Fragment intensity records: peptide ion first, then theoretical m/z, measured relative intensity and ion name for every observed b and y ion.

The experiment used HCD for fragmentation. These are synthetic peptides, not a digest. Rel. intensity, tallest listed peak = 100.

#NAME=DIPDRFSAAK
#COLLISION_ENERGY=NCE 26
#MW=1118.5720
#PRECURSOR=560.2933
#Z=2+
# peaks
(147.113 12%) <y(1)>
(218.150 6%) <y(2)>
(229.118 9%) <b(2)>
(289.187 2%) <y(3)>
(326.171 1%) <b(3)>
(340.198 3%) <y(6)²⁺>
(376.219 1%) <y(4)>
(441.198 1%) <b(4)>
(446.238 100%) <y(8)²⁺>
(451.722 1%) <b(8)²⁺>
(487.241 1%) <b(9)²⁺>
(502.780 56%) <y(9)²⁺>
(523.287 1%) <y(5)>
(597.299 1%) <b(5)>
(679.389 4%) <y(6)>
(744.367 1%) <b(6)>
(794.416 1%) <y(7)>
(831.400 1%) <b(7)>
(891.468 32%) <y(8)>
(902.437 5%) <b(8)>
(973.474 10%) <b(9)>

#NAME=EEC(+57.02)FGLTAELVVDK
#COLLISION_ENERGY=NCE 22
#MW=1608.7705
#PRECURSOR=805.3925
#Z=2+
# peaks
(147.113 5%) <y(1)>
(259.092 10%) <b(2)>
(262.140 24%) <y(2)>
(361.208 35%) <y(3)>
(419.123 23%) <b(3)>
(460.277 20%) <y(4)>
(566.192 10%) <b(4)>
(573.361 12%) <y(5)>
(596.335 1%) <y(11)²⁺>
(623.213 6%) <b(5)>
(676.350 55%) <y(12)²⁺>
(702.403 18%) <y(6)>
(736.297 21%) <b(6)>
(740.871 5%) <y(13)²⁺>
(773.440 39%) <y(7)>
(837.345 8%) <b(7)>
(874.488 100%) <y(8)>
(908.382 4%) <b(8)>
(987.572 24%) <y(9)>
(1037.424 4%) <b(9)>
(1044.594 77%) <y(10)>
(1150.509 4%) <b(10)>
(1191.662 35%) <y(11)>
(1249.577 9%) <b(11)>
(1348.645 4%) <b(12)>
(1351.693 13%) <y(12)>
(1463.672 1%) <b(13)>

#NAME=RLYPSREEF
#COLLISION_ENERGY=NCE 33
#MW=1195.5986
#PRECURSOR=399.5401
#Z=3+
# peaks
(166.086 100%) <y(1)>
(270.192 80%) <b(2)>
(382.682 9%) <y(6)²⁺>
(387.224 13%) <b(6)²⁺>
(433.256 77%) <b(3)>
(451.746 20%) <b(7)²⁺>
(516.267 15%) <b(8)²⁺>
(580.273 7%) <y(4)>
(667.305 39%) <y(5)>
(764.357 46%) <y(6)>

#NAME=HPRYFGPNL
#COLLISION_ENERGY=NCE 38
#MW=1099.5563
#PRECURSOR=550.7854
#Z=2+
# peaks
(132.102 9%) <y(1)>
(235.119 14%) <b(2)>
(246.145 4%) <y(2)>
(343.198 9%) <y(3)>
(351.180 3%) <b(5)²⁺>
(379.690 19%) <b(6)²⁺>
(391.220 4%) <b(3)>
(428.217 10%) <b(7)²⁺>
(485.238 13%) <b(8)²⁺>
(547.287 8%) <y(5)>
(554.283 4%) <b(4)>
(701.352 7%) <b(5)>
(758.373 52%) <b(6)>
(855.426 1%) <b(7)>
(866.452 7%) <y(7)>
(963.505 100%) <y(8)>
(969.469 10%) <b(8)>

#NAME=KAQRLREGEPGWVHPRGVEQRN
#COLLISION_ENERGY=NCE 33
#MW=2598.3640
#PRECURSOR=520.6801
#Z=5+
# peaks
(110.071 40%) <Imm-H>
(133.061 14%) <y(1)>
(200.139 2%) <b(2)>
(364.860 17%) <y(9)³⁺>
(389.219 3%) <b(10)³⁺>
(397.883 5%) <y(10)³⁺>
(408.227 5%) <b(11)³⁺>
(417.220 9%) <y(3)>
(470.253 18%) <b(12)³⁺>
(478.257 100%) <y(8)²⁺>
(503.276 2%) <b(13)³⁺>
(511.267 10%) <y(13)³⁺>
(534.799 36%) <b(9)²⁺>
(546.263 3%) <y(4)>
(546.786 91%) <y(9)²⁺>
(548.962 2%) <b(14)³⁺>
(596.321 50%) <y(10)²⁺>
(611.836 77%) <b(11)²⁺>
(645.331 4%) <y(5)>
(689.360 11%) <y(11)²⁺>
(702.353 4%) <y(6)>
(704.876 56%) <b(12)²⁺>
(717.871 12%) <y(12)²⁺>
(754.410 28%) <b(13)²⁺>

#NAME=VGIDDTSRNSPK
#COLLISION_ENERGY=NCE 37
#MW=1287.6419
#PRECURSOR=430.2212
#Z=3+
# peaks
(147.113 39%) <y(1)>
(157.097 28%) <b(2)>
(244.166 69%) <y(2)>
(331.198 9%) <y(3)>
(395.214 32%) <y(7)²⁺>
(452.728 24%) <y(8)²⁺>
(510.241 55%) <y(9)²⁺>
(566.783 17%) <y(10)²⁺>
(595.294 49%) <y(11)²⁺>
(688.374 29%) <y(6)>
(789.421 36%) <y(7)>
(904.448 34%) <y(8)>
(1019.475 100%) <y(9)>

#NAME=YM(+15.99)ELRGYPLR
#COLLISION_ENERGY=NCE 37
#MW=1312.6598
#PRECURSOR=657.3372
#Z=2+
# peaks
(175.119 100%) <y(1)>
(288.203 2%) <y(2)>
(311.106 6%) <b(2)>
(381.224 5%) <y(6)²⁺>
(383.681 1%) <b(6)²⁺>
(385.256 23%) <y(3)>
(437.767 69%) <y(7)²⁺>
(440.149 4%) <b(3)>
(502.288 11%) <y(8)²⁺>
(548.319 7%) <y(4)>
(575.805 1%) <y(9)²⁺>
(605.341 48%) <y(5)>
(709.334 2%) <b(5)>
(761.442 1%) <y(6)>
(766.355 2%) <b(6)>
(929.419 5%) <b(7)>
(1139.555 2%) <b(9)>

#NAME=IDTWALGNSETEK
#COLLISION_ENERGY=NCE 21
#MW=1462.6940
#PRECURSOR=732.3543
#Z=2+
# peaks
(147.113 5%) <y(1)>
(229.118 11%) <b(2)>
(276.155 3%) <y(2)>
(330.166 16%) <b(3)>
(377.203 7%) <y(3)>
(506.246 4%) <y(4)>
(516.245 8%) <b(4)>
(567.775 8%) <y(10)²⁺>
(587.282 36%) <b(5)>
(593.278 7%) <y(5)>
(618.299 30%) <y(11)²⁺>
(675.812 2%) <y(12)²⁺>
(700.366 24%) <b(6)>
(707.321 15%) <y(6)>
(757.388 5%) <b(7)>
(764.342 100%) <y(7)>
(871.431 2%) <b(8)>
(877.426 67%) <y(8)>
(948.463 59%) <y(9)>
(958.463 2%) <b(9)>
(1087.505 2%) <b(10)>
(1134.543 16%) <y(10)>
(1188.553 1%) <b(11)>
(1235.590 10%) <y(11)>
(1317.596 2%) <b(12)>
(1350.617 5%) <y(12)>

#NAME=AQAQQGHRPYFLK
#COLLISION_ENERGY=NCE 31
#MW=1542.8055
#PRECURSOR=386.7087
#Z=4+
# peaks
(147.113 100%) <y(1)>
(200.103 87%) <b(2)>
(260.197 36%) <y(2)>
(271.140 9%) <b(3)>
(320.852 5%) <y(7)³⁺>
(334.194 7%) <y(5)²⁺>
(339.859 4%) <y(8)³⁺>
(407.265 15%) <y(3)>
(412.245 14%) <y(6)²⁺>
(448.911 6%) <y(11)³⁺>
(480.774 22%) <y(7)²⁺>
(509.285 58%) <y(8)²⁺>
(570.329 4%) <y(4)>
(573.314 39%) <y(9)²⁺>
(637.344 5%) <y(10)²⁺>
(667.381 30%) <y(5)>
(672.862 6%) <y(11)²⁺>
(823.482 6%) <y(6)>
(960.541 6%) <y(7)>